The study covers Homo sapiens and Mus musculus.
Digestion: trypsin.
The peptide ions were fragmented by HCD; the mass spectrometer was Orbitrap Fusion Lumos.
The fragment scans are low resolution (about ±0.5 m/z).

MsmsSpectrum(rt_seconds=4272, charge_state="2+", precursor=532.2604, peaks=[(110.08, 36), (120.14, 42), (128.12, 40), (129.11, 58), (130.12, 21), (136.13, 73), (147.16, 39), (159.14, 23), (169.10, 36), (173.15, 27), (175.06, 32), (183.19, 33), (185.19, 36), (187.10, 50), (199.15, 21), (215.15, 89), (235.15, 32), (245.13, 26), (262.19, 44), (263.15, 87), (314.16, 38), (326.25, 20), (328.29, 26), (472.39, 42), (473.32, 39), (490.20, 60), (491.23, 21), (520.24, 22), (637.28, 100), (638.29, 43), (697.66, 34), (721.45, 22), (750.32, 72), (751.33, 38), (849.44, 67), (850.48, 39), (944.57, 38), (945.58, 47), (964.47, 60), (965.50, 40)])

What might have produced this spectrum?
VDVIFC(nem)DK, 99%

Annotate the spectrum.
120.14 [F immonium]; 129.11 [y1-H2O]; 147.16 [y1]; 187.10 [a2]; 215.15 [b2]; 245.13 [y2-NH3]; 262.19 [y2]; 314.16 [b3]; 490.20 [y3]; 491.23 [y3 isotope]; 637.28 [y4]; 638.29 [y4 isotope]; 750.32 [y5]; 751.33 [y5 isotope]; 849.44 [y6]; 850.48 [y6 isotope]; 964.47 [y7]; 965.50 [y7 isotope]

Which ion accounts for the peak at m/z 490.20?
The ion observed at m/z 490.20 is y3. It represents the last 3 residues (CDK), charge 1+.

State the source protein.
Ubiquitin carboxyl-terminal hydrolase 7 (USP7, Q93009, Homo sapiens), residues 794 to 801; the same sequence is also encoded elsewhere (other genes: 1).

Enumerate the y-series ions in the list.
y1, y2, y3, y4, y5, y6 and y7.